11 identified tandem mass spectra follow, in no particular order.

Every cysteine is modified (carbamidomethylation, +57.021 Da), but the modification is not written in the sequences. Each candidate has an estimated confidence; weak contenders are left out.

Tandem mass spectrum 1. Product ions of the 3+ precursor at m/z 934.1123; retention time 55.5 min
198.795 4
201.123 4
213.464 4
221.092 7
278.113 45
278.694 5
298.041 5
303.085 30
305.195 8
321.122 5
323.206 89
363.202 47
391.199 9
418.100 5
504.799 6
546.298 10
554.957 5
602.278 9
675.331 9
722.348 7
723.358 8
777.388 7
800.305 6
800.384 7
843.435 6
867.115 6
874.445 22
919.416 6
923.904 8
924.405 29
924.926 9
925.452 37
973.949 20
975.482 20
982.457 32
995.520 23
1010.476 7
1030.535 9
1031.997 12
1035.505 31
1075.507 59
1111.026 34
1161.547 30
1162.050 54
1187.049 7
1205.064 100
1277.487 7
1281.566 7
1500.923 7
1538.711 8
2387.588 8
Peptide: YGGISTASVDFEQPTRDGLGSDNIGSR isolated at M+1
Certainty: fairly confident, 90%
Protein match: RNA-binding protein 10 (RBM10, P98175); Position in protein: 838-864
Identified fragments:
198.795 4 ?
201.123 4 int(IS)
213.464 4 ?
221.092 7 b2+
278.113 45 b3+
278.694 5 ?
298.041 5 ?
303.085 30 ?
305.195 8 ?
321.122 5 ?
323.206 89 ?
363.202 47 a4+
391.199 9 b4+
418.100 5 ?
504.799 6 ?
546.298 10 y5+
554.957 5 ?
602.278 9 ?
675.331 9 ?
722.348 7 ?
723.358 8 ?
777.388 7 ?
800.305 6 ?
800.384 7 ?
843.435 6 ?
867.115 6 ?
874.445 22 ?
919.416 6 ?
923.904 8 ?
924.405 29 ?
924.926 9 ?
925.452 37 ?
973.949 20 y18-NH3++
975.482 20 y10+
982.457 32 y18++
995.520 23 ?
1010.476 7 ?
1030.535 9 ?
1031.997 12 y19++
1035.505 31 ?
1075.507 59 y20++
1111.026 34 y21++
1161.547 30 y22++
1162.050 54 y22++ 13C
1187.049 7 ?
1205.064 100 y23++
1277.487 7 ?
1281.566 7 ?
1500.923 7 ?
1538.711 8 ?
2387.588 8 ?

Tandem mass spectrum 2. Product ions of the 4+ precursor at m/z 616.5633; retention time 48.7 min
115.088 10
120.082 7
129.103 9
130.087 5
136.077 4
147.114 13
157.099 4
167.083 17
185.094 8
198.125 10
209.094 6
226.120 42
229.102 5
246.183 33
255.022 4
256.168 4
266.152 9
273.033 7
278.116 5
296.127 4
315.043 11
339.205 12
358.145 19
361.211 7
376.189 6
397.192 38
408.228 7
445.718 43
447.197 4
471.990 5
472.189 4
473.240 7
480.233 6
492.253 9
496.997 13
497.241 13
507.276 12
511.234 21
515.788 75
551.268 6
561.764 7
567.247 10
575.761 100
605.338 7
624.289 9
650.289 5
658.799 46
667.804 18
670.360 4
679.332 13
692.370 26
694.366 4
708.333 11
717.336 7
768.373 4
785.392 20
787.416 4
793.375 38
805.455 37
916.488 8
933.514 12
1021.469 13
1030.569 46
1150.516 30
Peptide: REGHAQNPMEPSVPQLSLMDVK
Certainty: confident, 99%
Protein match: Tumor necrosis factor alpha-induced protein 3 (TNFAIP3, P21580); Position in protein: 365-386
Identified fragments:
115.088 10 ?
120.082 7 ?
129.103 9 y1-H2O+
130.087 5 y1-NH3+
136.077 4 ?
147.114 13 y1+
157.099 4 int(PS-CO)
167.083 17 int(PS-H2O)
185.094 8 int(PS)
198.125 10 int(PQ-CO)
209.094 6 ?
226.120 42 int(PQ)
229.102 5 int(PM)
246.183 33 y2+
255.022 4 ?
256.168 4 ?
266.152 9 ?
273.033 7 ?
278.116 5 ?
296.127 4 ?
315.043 11 ?
339.205 12 int(PQL)
358.145 19 int(PME)
361.211 7 y3+
376.189 6 ?
397.192 38 b7++
408.228 7 ?
445.718 43 b8++
447.197 4 int(SLMD)
471.990 5 ?
472.189 4 int(NPME)
473.240 7 ?
480.233 6 b4+
492.253 9 y4+
496.997 13 ?
497.241 13 ?
507.276 12 y9-NH3++
511.234 21 b9++
515.788 75 y9++
551.268 6 b5+
561.764 7 ?
567.247 10 b10-NH3++
575.761 100 b10++
605.338 7 y5+
624.289 9 b11++
650.289 5 ?
658.799 46 b12-H2O++
667.804 18 b12++
670.360 4 int(PQLSLM)
679.332 13 b6+
692.370 26 y6+
694.366 4 ?
708.333 11 b13-H2O++
717.336 7 b13++
768.373 4 ?
785.392 20 ?
787.416 4 y14++
793.375 38 b7+
805.455 37 y7+
916.488 8 y8-NH3+
933.514 12 y8+
1021.469 13 b9+
1030.569 46 y9+
1150.516 30 b10+

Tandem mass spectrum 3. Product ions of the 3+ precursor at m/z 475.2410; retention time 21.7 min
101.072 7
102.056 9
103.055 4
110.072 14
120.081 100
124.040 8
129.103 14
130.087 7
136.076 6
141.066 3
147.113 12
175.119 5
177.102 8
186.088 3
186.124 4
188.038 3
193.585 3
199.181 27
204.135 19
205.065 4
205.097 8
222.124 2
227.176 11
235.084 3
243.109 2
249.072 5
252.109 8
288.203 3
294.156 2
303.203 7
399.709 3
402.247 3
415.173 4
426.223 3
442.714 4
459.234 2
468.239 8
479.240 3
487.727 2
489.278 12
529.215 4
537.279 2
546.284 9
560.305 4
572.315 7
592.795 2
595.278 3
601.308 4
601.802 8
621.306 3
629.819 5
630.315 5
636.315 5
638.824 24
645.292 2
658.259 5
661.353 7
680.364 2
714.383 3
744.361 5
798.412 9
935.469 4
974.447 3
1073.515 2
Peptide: FGQGVHHTAGQ(deam)VGK
Certainty: confident, 99%
Protein match: Suprabasin (SBSN, Q6UWP8); Position in protein: 278-291
Identified fragments:
101.072 7 immonium Q
102.056 9 ?
103.055 4 ?
110.072 14 immonium H
120.081 100 immonium F
124.040 8 ?
129.103 14 y1-H2O+
130.087 7 y1-NH3+
136.076 6 ?
141.066 3 ?
147.113 12 y1+
175.119 5 ?
177.102 8 a2+
186.088 3 int(GQ)
186.124 4 y2-H2O+
188.038 3 ?
193.585 3 ?
199.181 27 ?
204.135 19 y2+
205.065 4 ?
205.097 8 b2+
222.124 2 ?
227.176 11 ?
235.084 3 ?
243.109 2 int(GQG)
249.072 5 ?
252.109 8 ?
288.203 3 ?
294.156 2 int(GVH)
303.203 7 y3+
399.709 3 y8++
402.247 3 ?
415.173 4 ?
426.223 3 ?
442.714 4 ?
459.234 2 y9-H2O++
468.239 8 y9++
479.240 3 ?
487.727 2 ?
489.278 12 ?
529.215 4 ?
537.279 2 y11-H2O++
546.284 9 y11++
560.305 4 y6+
572.315 7 ?
592.795 2 ?
595.278 3 ?
601.308 4 y12-H2O++
601.802 8 y12-NH3++
621.306 3 ?
629.819 5 y13-H2O++
630.315 5 y13-NH3++
636.315 5 ?
638.824 24 y13++
645.292 2 ?
658.259 5 ?
661.353 7 y7+
680.364 2 ?
714.383 3 ?
744.361 5 ?
798.412 9 y8+
935.469 4 y9+
974.447 3 ?
1073.515 2 ?
Probably mixed in: NHYNEEM(ox)SNLR [z=3] - y1+ (175.119), b2+ (252.109), y2+ (288.203), y3+ (402.247), b3+ (415.173), y4+ (489.278), b4+ (529.215), y5+ (636.315), b5+ (658.259)

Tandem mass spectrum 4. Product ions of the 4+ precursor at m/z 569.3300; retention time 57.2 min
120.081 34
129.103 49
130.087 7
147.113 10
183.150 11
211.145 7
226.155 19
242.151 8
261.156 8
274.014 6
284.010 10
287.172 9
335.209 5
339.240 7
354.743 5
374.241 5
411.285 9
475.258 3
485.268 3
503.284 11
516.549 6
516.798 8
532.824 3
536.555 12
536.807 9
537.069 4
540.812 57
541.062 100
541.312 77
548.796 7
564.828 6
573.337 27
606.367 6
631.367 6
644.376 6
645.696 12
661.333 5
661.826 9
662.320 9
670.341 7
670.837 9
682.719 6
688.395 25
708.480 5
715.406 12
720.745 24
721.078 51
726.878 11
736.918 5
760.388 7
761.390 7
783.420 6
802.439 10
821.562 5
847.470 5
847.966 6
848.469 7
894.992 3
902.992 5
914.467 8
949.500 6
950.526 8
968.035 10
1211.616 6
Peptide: IPKIQKLLQDFFNGKELNK isolated at M+1
Certainty: fairly confident, 90%
Identified fragments:
120.081 34 immonium F
129.103 49 y1-H2O+
130.087 7 y1-NH3+
147.113 10 y1+
183.150 11 a2+
211.145 7 b2+
226.155 19 ?
242.151 8 ?
261.156 8 y2+
274.014 6 ?
284.010 10 ?
287.172 9 ?
335.209 5 ?
339.240 7 b3+
354.743 5 b6++
374.241 5 y3+
411.285 9 b7++
475.258 3 y8++
485.268 3 y4-H2O+
503.284 11 y4+
516.549 6 y17++++
516.798 8 y17++++ 13C
532.824 3 ?
536.555 12 ?
536.807 9 ?
537.069 4 ?
540.812 57 y18++++
541.062 100 y18++++ 13C
541.312 77 y18++++ 13C2
548.796 7 y9++
564.828 6 p-NH3++++
573.337 27 ?
606.367 6 ?
631.367 6 ?
644.376 6 ?
645.696 12 y16+++
661.333 5 y11-H2O++
661.826 9 y11-NH3++
662.320 9 ?
670.341 7 y11++
670.837 9 y11++ 13C
682.719 6 ?
688.395 25 y6+
708.480 5 b6+
715.406 12 ?
720.745 24 y18+++
721.078 51 y18+++ 13C
726.878 11 y12++
736.918 5 ?
760.388 7 ?
761.390 7 ?
783.420 6 y13++
802.439 10 y7+
821.562 5 b7+
847.470 5 y14++
847.966 6 y14++ 13C
848.469 7 y14++ 13C2
894.992 3 ?
902.992 5 y15-NH3++
914.467 8 ?
949.500 6 ?
950.526 8 ?
968.035 10 y16++
1211.616 6 y10+

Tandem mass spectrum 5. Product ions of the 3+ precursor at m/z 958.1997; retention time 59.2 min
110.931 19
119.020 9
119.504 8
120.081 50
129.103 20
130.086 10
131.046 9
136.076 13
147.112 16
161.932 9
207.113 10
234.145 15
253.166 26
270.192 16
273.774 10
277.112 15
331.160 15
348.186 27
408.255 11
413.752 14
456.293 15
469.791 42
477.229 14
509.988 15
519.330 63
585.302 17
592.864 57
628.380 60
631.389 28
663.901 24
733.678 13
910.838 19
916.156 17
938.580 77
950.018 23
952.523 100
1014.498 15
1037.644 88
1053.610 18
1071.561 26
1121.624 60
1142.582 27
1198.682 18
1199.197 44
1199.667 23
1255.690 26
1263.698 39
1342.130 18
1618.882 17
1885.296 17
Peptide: IRFTLPPLVFAAYQLAFRYKENSK
Certainty: confident, 99%
Protein match: Vacuolar protein sorting-associated protein 35 (VPS35, Q96QK1); Position in protein: 525-548
Identified fragments:
110.931 19 ?
119.020 9 ?
119.504 8 ?
120.081 50 immonium F
129.103 20 y1-H2O+
130.086 10 y1-NH3+
131.046 9 ?
136.076 13 immonium Y
147.112 16 y1+
161.932 9 ?
207.113 10 ?
234.145 15 y2+
253.166 26 b2-NH3+
270.192 16 b2+
273.774 10 ?
277.112 15 ?
331.160 15 y3-NH3+
348.186 27 y3+
408.255 11 ?
413.752 14 ?
456.293 15 ?
469.791 42 b8++
477.229 14 y4+
509.988 15 ?
519.330 63 b9++
585.302 17 ?
592.864 57 b10++
628.380 60 b11++
631.389 28 b5+
663.901 24 b12++
733.678 13 ?
910.838 19 ?
916.156 17 ?
938.580 77 b8+
950.018 23 ?
952.523 100 p-NH3+++
1014.498 15 ?
1037.644 88 b9+
1053.610 18 ?
1071.561 26 y8+
1121.624 60 y19++
1142.582 27 y9+
1198.682 18 b20++
1199.197 44 ?
1199.667 23 ?
1255.690 26 y10+
1263.698 39 ?
1342.130 18 ?
1618.882 17 ?
1885.296 17 ?

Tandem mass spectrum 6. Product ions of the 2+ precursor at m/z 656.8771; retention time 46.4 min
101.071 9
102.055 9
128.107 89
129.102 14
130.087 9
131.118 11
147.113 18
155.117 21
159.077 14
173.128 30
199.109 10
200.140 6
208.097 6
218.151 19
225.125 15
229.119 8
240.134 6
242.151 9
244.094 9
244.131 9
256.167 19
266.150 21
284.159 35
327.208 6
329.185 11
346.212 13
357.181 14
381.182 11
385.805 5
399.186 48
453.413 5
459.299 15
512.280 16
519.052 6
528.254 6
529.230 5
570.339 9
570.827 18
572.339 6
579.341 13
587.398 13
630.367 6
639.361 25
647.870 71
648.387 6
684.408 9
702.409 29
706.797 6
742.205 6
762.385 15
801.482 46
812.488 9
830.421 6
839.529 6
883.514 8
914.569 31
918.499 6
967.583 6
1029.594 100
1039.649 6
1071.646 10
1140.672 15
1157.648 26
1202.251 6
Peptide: (ac)-LQDLVDKLQAK
Certainty: confident, 99%
Identified fragments:
101.071 9 immonium Q
102.055 9 ?
128.107 89 a1+
129.102 14 y1-H2O+
130.087 9 y1-NH3+
131.118 11 ?
147.113 18 y1+
155.117 21 ?
159.077 14 ?
173.128 30 ?
199.109 10 ?
200.140 6 y2-H2O+
208.097 6 ?
218.151 19 y2+
225.125 15 ?
229.119 8 int(DL)
240.134 6 ?
242.151 9 int(LQ)
244.094 9 int(QD)
244.131 9 int(DK)
256.167 19 a2+
266.150 21 b2-H2O+
284.159 35 b2+
327.208 6 ?
329.185 11 y3-NH3+
346.212 13 y3+
357.181 14 ?
381.182 11 b3-H2O+
385.805 5 ?
399.186 48 b3+
453.413 5 ?
459.299 15 y4+
512.280 16 b4+
519.052 6 ?
528.254 6 ?
529.230 5 ?
570.339 9 ?
570.827 18 y10-NH3++
572.339 6 ?
579.341 13 y10++
587.398 13 y5+
630.367 6 ?
639.361 25 ?
647.870 71 p-H2O++
648.387 6 ?
684.408 9 y6-H2O+
702.409 29 y6+
706.797 6 ?
742.205 6 ?
762.385 15 ?
801.482 46 y7+
812.488 9 ?
830.421 6 ?
839.529 6 ?
883.514 8 ?
914.569 31 y8+
918.499 6 ?
967.583 6 ?
1029.594 100 y9+
1039.649 6 ?
1071.646 10 ?
1140.672 15 ?
1157.648 26 y10+
1202.251 6 ?

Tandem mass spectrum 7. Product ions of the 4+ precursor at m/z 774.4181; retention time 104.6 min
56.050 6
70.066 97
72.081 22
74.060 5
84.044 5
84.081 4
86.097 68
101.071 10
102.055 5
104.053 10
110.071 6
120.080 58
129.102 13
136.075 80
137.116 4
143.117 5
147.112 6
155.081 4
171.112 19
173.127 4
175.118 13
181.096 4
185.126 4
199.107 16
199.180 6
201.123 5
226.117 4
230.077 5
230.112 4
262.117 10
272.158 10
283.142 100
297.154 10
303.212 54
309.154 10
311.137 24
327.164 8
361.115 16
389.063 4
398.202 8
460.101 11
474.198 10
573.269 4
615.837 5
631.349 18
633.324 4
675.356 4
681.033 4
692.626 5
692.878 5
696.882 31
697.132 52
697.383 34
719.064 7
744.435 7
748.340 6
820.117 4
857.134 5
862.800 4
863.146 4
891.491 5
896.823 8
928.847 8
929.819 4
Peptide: YFPTQALNFAFKDKYKQIFLGGVDKR
Certainty: fairly confident, 90%
Protein match: ADP/ATP translocase 2 (SLC25A5, P05141); Position in protein: 81-106
Identified fragments:
56.050 6 ?
70.066 97 immonium P
72.081 22 immonium V
74.060 5 immonium T
84.044 5 immonium Q-NH3
84.081 4 immonium K-NH3
86.097 68 immonium L/I
101.071 10 immonium Q
102.055 5 ?
104.053 10 ?
110.071 6 ?
120.080 58 immonium F
129.102 13 ?
136.075 80 immonium Y
137.116 4 ?
143.117 5 int(LG-CO)
147.112 6 ?
155.081 4 ?
171.112 19 int(LG)
173.127 4 ?
175.118 13 y1+
181.096 4 int(PT-H2O)
185.126 4 int(AL)
199.107 16 int(PT)
199.180 6 ?
201.123 5 ?
226.117 4 ?
230.077 5 ?
230.112 4 int(TQ)
262.117 10 int(NF)
272.158 10 ?
283.142 100 a2+
297.154 10 ?
303.212 54 y2+
309.154 10 int(PTQ-H2O)
311.137 24 b2+
327.164 8 int(PTQ)
361.115 16 ?
389.063 4 ?
398.202 8 int(PTQA)
460.101 11 ?
474.198 10 ?
573.269 4 ?
615.837 5 ?
631.349 18 y6+
633.324 4 ?
675.356 4 ?
681.033 4 ?
692.626 5 ?
692.878 5 ?
696.882 31 y24++++
697.132 52 y24++++ 13C
697.383 34 y24++++ 13C2
719.064 7 ?
744.435 7 y7+
748.340 6 ?
820.117 4 y21+++
857.134 5 ?
862.800 4 y22+++
863.146 4 ?
891.491 5 y8+
896.823 8 ?
928.847 8 y24+++
929.819 4 ?

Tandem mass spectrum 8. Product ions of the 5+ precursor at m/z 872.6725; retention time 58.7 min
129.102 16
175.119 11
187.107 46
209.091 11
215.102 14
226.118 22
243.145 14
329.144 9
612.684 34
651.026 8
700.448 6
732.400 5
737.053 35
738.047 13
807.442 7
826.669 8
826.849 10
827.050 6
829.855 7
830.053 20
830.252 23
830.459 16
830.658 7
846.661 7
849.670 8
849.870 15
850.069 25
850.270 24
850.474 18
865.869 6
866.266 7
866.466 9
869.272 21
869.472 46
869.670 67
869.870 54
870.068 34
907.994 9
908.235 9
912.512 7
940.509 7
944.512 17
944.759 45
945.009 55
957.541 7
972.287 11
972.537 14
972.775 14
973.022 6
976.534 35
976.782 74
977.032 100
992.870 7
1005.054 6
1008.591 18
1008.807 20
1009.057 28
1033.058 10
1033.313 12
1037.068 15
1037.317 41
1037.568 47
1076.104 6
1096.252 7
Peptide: DVNKKFSVRYFLNLVLVDEEDRRYFKQQEIILWR
Certainty: fairly confident, 90%
Protein match: Vacuolar protein sorting-associated protein 26A (VPS26A, O75436); Position in protein: 263-296
Identified fragments:
129.102 16 ?
175.119 11 y1+
187.107 46 a2+
209.091 11 ?
215.102 14 b2+
226.118 22 ?
243.145 14 ?
329.144 9 b3+
612.684 34 y13+++
651.026 8 y14+++
700.448 6 y5+
732.400 5 b6+
737.053 35 y16+++
738.047 13 ?
807.442 7 ?
826.669 8 ?
826.849 10 ?
827.050 6 ?
829.855 7 y32^5
830.053 20 y32^5 13C
830.252 23 y32^5 13C2
830.459 16 y32^5 13C3
830.658 7 ?
846.661 7 ?
849.670 8 y33^5
849.870 15 y33^5 13C
850.069 25 y33^5 13C2
850.270 24 y33^5 13C3
850.474 18 ?
865.869 6 ?
866.266 7 ?
866.466 9 ?
869.272 21 p-NH3^5
869.472 46 p-NH3^5 13C
869.670 67 p-NH3^5 13C2
869.870 54 p-NH3^5 13C3
870.068 34 ?
907.994 9 ?
908.235 9 ?
912.512 7 b15++
940.509 7 ?
944.512 17 ?
944.759 45 ?
945.009 55 ?
957.541 7 y7+
972.287 11 ?
972.537 14 ?
972.775 14 ?
973.022 6 ?
976.534 35 ?
976.782 74 ?
977.032 100 ?
992.870 7 ?
1005.054 6 ?
1008.591 18 ?
1008.807 20 ?
1009.057 28 ?
1033.058 10 ?
1033.313 12 ?
1037.068 15 ?
1037.317 41 ?
1037.568 47 ?
1076.104 6 b18++
1096.252 7 ?

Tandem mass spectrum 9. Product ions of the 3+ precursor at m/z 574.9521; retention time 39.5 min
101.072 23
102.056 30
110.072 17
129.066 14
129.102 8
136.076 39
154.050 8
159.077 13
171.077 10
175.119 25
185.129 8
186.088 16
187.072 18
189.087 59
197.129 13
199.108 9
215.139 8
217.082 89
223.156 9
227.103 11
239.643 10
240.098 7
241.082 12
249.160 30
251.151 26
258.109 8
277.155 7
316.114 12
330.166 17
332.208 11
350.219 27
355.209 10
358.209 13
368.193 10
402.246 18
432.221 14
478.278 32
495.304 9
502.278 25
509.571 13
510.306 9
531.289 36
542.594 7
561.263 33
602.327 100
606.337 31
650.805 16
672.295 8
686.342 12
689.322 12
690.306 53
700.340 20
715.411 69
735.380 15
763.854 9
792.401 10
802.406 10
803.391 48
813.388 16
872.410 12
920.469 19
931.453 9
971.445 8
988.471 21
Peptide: HLVQQEGQLEQ(deam)QER
Certainty: confident, 98%
Protein match: Involucrin (IVL, P07476); Position in protein: 405-418
Identified fragments:
101.072 23 immonium Q
102.056 30 immonium E
110.072 17 immonium H
129.066 14 ?
129.102 8 ?
136.076 39 ?
154.050 8 ?
159.077 13 ?
171.077 10 ?
175.119 25 y1+
185.129 8 ?
186.088 16 ?
187.072 18 ?
189.087 59 ?
197.129 13 ?
199.108 9 ?
215.139 8 ?
217.082 89 ?
223.156 9 a2+
227.103 11 ?
239.643 10 b4++
240.098 7 ?
241.082 12 ?
249.160 30 ?
251.151 26 b2+
258.109 8 ?
277.155 7 ?
316.114 12 ?
330.166 17 ?
332.208 11 b3-H2O+
350.219 27 b3+
355.209 10 ?
358.209 13 ?
368.193 10 b6++
402.246 18 ?
432.221 14 y3+
478.278 32 b4+
495.304 9 ?
502.278 25 ?
509.571 13 ?
510.306 9 ?
531.289 36 ?
542.594 7 ?
561.263 33 y4+
602.327 100 ?
606.337 31 b5+
650.805 16 ?
672.295 8 y5-H2O+
686.342 12 ?
689.322 12 ?
690.306 53 y5+
700.340 20 ?
715.411 69 ?
735.380 15 b6+
763.854 9 ?
792.401 10 b7+
802.406 10 ?
803.391 48 y6+
813.388 16 ?
872.410 12 ?
920.469 19 ?
931.453 9 y7+
971.445 8 y8-NH3+
988.471 21 y8+

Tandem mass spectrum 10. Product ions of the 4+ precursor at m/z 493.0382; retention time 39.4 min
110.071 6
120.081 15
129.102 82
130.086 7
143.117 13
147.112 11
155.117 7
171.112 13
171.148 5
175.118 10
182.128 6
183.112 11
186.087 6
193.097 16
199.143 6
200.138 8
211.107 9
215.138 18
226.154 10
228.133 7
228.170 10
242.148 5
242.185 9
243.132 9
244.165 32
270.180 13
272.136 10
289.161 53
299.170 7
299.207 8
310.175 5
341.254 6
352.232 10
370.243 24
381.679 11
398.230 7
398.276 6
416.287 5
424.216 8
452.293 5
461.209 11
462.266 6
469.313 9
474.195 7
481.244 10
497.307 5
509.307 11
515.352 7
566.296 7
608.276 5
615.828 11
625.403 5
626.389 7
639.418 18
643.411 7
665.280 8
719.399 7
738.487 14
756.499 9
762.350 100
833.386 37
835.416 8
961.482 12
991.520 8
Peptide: LKVGLQVVAVKAPGFGDNR isolated at M+1
Certainty: fairly confident, 90%
Protein match: 60 kDa heat shock protein, mitochondrial (HSPD1, P10809); Position in protein: 291-309
Identified fragments:
110.071 6 ?
120.081 15 immonium F
129.102 82 ?
130.086 7 ?
143.117 13 int(GL-CO)
147.112 11 ?
155.117 7 ?
171.112 13 int(GL)
171.148 5 int(VV-CO)
175.118 10 y1+
182.128 6 ?
183.112 11 ?
186.087 6 ?
193.097 16 ?
199.143 6 int(VV)
200.138 8 int(KA)
211.107 9 ?
215.138 18 ?
226.154 10 ?
228.133 7 int(QV)
228.170 10 int(KV)
242.148 5 int(LQ)
242.185 9 b2+
243.132 9 ?
244.165 32 ?
270.180 13 int(VGL)
272.136 10 y2-NH3+
289.161 53 y2+
299.170 7 int(GLQ)
299.207 8 int(AVK)
310.175 5 ?
341.254 6 b3+
352.232 10 ?
370.243 24 int(AVKA)
381.679 11 y7++
398.230 7 ?
398.276 6 b4+
416.287 5 ?
424.216 8 ?
452.293 5 ?
461.209 11 y4+
462.266 6 ?
469.313 9 ?
474.195 7 int(PGFGD)
481.244 10 y9++
497.307 5 ?
509.307 11 ?
515.352 7 ?
566.296 7 y11++
608.276 5 y5+
615.828 11 y12++
625.403 5 ?
626.389 7 ?
639.418 18 b6+
643.411 7 ?
665.280 8 ?
719.399 7 ?
738.487 14 b7+
756.499 9 ?
762.350 100 y7+
833.386 37 y8+
835.416 8 ?
961.482 12 y9+
991.520 8 ?

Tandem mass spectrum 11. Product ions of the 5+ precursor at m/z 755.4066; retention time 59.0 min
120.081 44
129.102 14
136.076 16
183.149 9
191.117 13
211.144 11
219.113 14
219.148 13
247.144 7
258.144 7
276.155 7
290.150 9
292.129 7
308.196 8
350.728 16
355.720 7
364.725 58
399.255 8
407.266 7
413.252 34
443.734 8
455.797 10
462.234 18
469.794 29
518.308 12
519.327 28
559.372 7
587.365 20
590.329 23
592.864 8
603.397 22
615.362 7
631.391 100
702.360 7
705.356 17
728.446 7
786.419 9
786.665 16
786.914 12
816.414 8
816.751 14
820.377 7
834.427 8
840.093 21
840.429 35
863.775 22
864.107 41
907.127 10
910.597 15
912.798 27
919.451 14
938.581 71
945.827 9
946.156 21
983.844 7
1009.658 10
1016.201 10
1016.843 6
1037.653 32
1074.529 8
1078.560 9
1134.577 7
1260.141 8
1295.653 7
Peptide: IRFTLPPLVFAAYQLAFRYKENSKVDDKWEK
Certainty: confident, 99%
Protein match: Vacuolar protein sorting-associated protein 35 (VPS35, Q96QK1); Position in protein: 525-555
Identified fragments:
120.081 44 immonium F
129.102 14 y1-H2O+
136.076 16 immonium Y
183.149 9 int(LP-CO)
191.117 13 int(FA-CO)
211.144 11 int(LP)
219.113 14 int(FA)
219.148 13 int(VF-CO)
247.144 7 int(VF)
258.144 7 y2-H2O+
276.155 7 y2+
290.150 9 int(FAA)
292.129 7 int(YQ)
308.196 8 int(LPP)
350.728 16 ?
355.720 7 b6-H2O++
364.725 58 b6++
399.255 8 ?
407.266 7 int(PPLV)
413.252 34 b7++
443.734 8 ?
455.797 10 ?
462.234 18 y3+
469.794 29 b8++
518.308 12 b4+
519.327 28 b9++
559.372 7 ?
587.365 20 ?
590.329 23 y4+
592.864 8 b10++
603.397 22 a5+
615.362 7 ?
631.391 100 b5+
702.360 7 ?
705.356 17 y5+
728.446 7 b6+
786.419 9 ?
786.665 16 ?
786.914 12 ?
816.414 8 y19+++
816.751 14 y19+++ 13C
820.377 7 y6+
834.427 8 ?
840.093 21 y20+++
840.429 35 y20+++ 13C
863.775 22 y21+++
864.107 41 y21+++ 13C
907.127 10 ?
910.597 15 ?
912.798 27 y22+++
919.451 14 y7+
938.581 71 b8+
945.827 9 y23+++
946.156 21 y23+++ 13C
983.844 7 ?
1009.658 10 a9+
1016.201 10 ?
1016.843 6 ?
1037.653 32 b9+
1074.529 8 ?
1078.560 9 y17++
1134.577 7 y9+
1260.141 8 ?
1295.653 7 ?

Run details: Organism(s): Homo sapiens. Digestion: trypsin. Fragmentation mode: HCD.